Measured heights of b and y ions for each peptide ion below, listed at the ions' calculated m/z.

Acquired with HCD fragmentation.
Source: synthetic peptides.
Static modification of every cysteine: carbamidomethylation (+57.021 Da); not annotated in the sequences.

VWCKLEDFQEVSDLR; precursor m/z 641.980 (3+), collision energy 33
175.1190 10 y1
286.1550 24 b2
288.2030 100 y2
295.1689 1 y5^2
403.2299 8 y3
446.1856 7 b3
466.2207 2 b7^2
490.2620 38 y4
539.7549 2 b8^2
574.2806 2 b4
589.3304 44 y5
668.3055 1 b10^2
687.3647 4 b5
718.3730 56 y6
739.8779 5 y12^2
816.4073 5 b6
819.8932 10 y13^2
846.4316 16 y7
912.9329 3 y14^2
931.4342 9 b7
993.5000 7 y8
1078.5027 5 b8
1108.5270 8 y9
1237.5696 8 y10
1335.6038 1 b10
1350.6536 8 y11

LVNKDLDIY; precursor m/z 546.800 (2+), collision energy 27
182.0812 100 y1
213.1598 22 b2
295.1652 13 y2
327.2027 3 b3
342.2080 1 b6^2
399.7214 16 b7^2
455.2976 3 b4
456.2635 2 b8^2
570.3246 7 b5
683.4086 10 b6
766.3981 3 y6
798.4356 96 b7
880.4411 37 y7
911.5197 38 b8
979.5095 6 y8

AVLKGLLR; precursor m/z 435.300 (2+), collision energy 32
171.1128 37 b2
175.1190 31 y1
284.1969 5 b3
288.2030 6 y2
293.7054 10 y5^2
350.2474 24 y6^2
399.7816 9 y7^2
401.2871 4 y3
412.2918 3 b4
458.3085 100 y4
586.4035 81 y5
699.4875 71 y6
798.5560 3 y7

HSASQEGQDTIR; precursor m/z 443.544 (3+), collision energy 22
175.1190 13 y1
225.0982 5 b2
256.1166 11 b5^2
288.2030 11 y2
296.1353 11 b3
316.6718 8 y5^2
320.6379 37 b6^2
345.1825 13 y6^2
349.1486 24 b7^2
383.1674 32 b4
389.2507 32 y3
470.6914 3 b9^2
504.2776 100 y4
511.2259 76 b5
632.3362 45 y5
640.2686 34 b6
689.3577 79 y6
697.2900 18 b7
818.4003 24 y7

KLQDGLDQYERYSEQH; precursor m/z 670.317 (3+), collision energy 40
156.0768 100 y1
242.1863 7 b2
284.1353 3 y2
370.2449 5 b3
485.2718 4 b4
500.2100 4 y4
620.2731 2 y9^2
655.3774 2 b6
663.2733 2 y5
677.7866 1 y10^2
762.8393 1 y12^2
770.4043 2 b7
819.3744 4 y6
820.3528 2 y13^2
863.4076 1 b14^2
948.4170 4 y7
1111.4803 3 y8
1239.5389 3 y9
1354.5658 2 y10
1467.6499 1 y11

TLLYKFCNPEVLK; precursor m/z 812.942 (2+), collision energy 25
147.1128 14 y1
215.1390 39 b2
260.1969 30 y2
328.2231 52 b3
359.2653 10 y3
488.3079 7 y4
491.2864 12 b4
567.8024 20 y9^2
585.3607 15 y5
633.8130 32 b10^2
649.3341 51 y10^2
683.3472 14 b11^2
699.4036 11 y6
705.8762 54 y11^2
762.4182 11 y12^2
766.4498 19 b6
859.4342 34 y7
1006.5026 100 y8
1040.5233 19 b8
1134.5975 48 y9
1266.6188 10 b10
1297.6609 39 y10
1365.6871 17 b11
1478.7712 15 b12

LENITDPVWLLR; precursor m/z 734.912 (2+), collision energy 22
175.1190 12 y1
243.1339 15 b2
288.2030 6 y2
357.1768 41 b3
401.2871 10 y3
470.2609 31 b4
571.3086 14 b5
587.3664 9 y4
613.8482 14 y10^2
686.3356 18 b6
783.4875 49 y6
882.4567 6 b8
898.5145 34 y7
999.5622 100 y8
1068.5360 4 b9
1112.6462 12 y9
1226.6892 19 y10

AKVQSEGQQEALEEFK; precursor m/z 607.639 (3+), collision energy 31
147.1128 12 y1
200.1394 30 b2
294.1812 37 y2
299.2078 10 b3
333.1789 5 y5^2
350.6848 4 b7^2
368.6974 3 y6^2
414.7141 14 b8^2
423.2238 31 y3
427.2664 25 b4
478.7434 9 b9^2
514.2984 7 b5
543.2647 11 b10^2
552.2664 53 y4
561.2773 1 y9^2
578.7833 2 b11^2
643.3409 17 b6
665.3505 58 y5
700.3624 14 b7
736.3876 100 y6
811.3889 10 y14^2
828.4210 32 b8
865.4302 69 y7
956.4796 9 b9
993.4888 24 y8
1085.5222 4 b10
1156.5593 3 b11
1178.5688 3 y10

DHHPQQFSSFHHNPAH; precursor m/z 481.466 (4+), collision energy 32
156.0768 100 y1
227.1139 9 y2
253.0931 30 b2
288.1379 19 y5^2
308.1353 14 b5^2
324.1666 25 y3
345.1581 2 y9^3
356.6673 8 y6^2
390.1520 50 b3
430.2015 3 y7^2
438.2096 13 y4
445.6988 5 b7^2
450.1988 1 b11^3
473.7176 5 y8^2
487.2048 1 b4
489.2148 2 b8^2
495.8851 1 b12^3
511.9042 11 y13^3
517.2336 19 y9^2
532.7308 2 b9^2
533.8994 4 b13^3
557.5906 1 y14^3
575.2685 14 y5
590.7678 14 y10^2
603.2769 1 y15^3
606.2651 5 b10^2
615.2634 11 b5
654.7971 6 y11^2
674.7945 3 b11^2
712.3274 5 y6
718.8264 1 y12^2
743.3220 10 b6
800.3455 5 b13^2
1033.4598 2 y9
1211.5228 1 b10

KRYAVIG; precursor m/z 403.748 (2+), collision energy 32
189.1234 22 y2
260.1555 3 b4^2
285.2033 2 b2
309.6897 15 b5^2
366.2318 3 b6^2
448.2667 2 b3
519.3038 24 b4
618.3722 100 b5
678.3933 1 y6
731.4563 2 b6

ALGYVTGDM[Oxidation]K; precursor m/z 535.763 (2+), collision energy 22
147.1128 1 y1
185.1284 47 b2
242.1499 16 b3
294.1482 7 y2
333.6600 1 y6^2
405.2133 16 b4
409.1751 2 y3
415.1917 2 y7^2
443.7024 10 y8^2
466.1966 14 y4
500.2444 13 y9^2
504.2816 13 b5
567.2443 44 y5
605.3293 4 b6
666.3127 48 y6
777.3777 2 b8
829.3760 12 y7
886.3975 100 y8

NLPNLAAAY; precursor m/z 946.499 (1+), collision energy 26
228.1343 4 b2
325.1870 43 b3
439.2299 6 b4
508.2766 4 y5
552.3140 30 b5
623.3511 42 b6
694.3882 44 b7
719.3723 100 y7
765.4254 43 b8
832.4564 3 y8

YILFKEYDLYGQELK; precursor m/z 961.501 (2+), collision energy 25
147.1128 14 y1
260.1969 30 y2
277.1547 92 b2
389.2395 12 y3
390.2387 81 b3
517.2980 8 y4
537.3071 25 b4
574.3195 48 y5
665.4021 13 b5
674.8448 2 b10^2
693.3510 25 y11^2
737.3828 31 y6
766.8852 53 y12^2
767.3848 57 b12^2
794.4447 36 b6
823.4272 100 y13^2
831.9061 9 b13^2
850.4669 50 y7
879.9693 15 y14^2
888.4482 3 b14^2
957.5081 18 b7
965.4938 34 y8
1072.5350 36 b8
1128.5571 53 y9
1185.6190 15 b9
1257.5997 89 y10
1348.6824 17 b10
1385.6947 55 y11
1405.7039 4 b11
1532.7632 32 y12
1533.7625 33 b12
1645.8472 17 y13
1662.8051 11 b13
1775.8890 5 b14

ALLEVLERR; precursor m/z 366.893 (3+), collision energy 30
166.1137 3 y2^2
175.1190 14 y1
185.1284 10 b2
287.1770 3 y4^2
331.2201 9 y2
336.7112 19 y5^2
401.2325 29 y6^2
457.7745 100 y7^2
514.3166 23 y8^2
573.3467 4 y4
672.4152 4 y5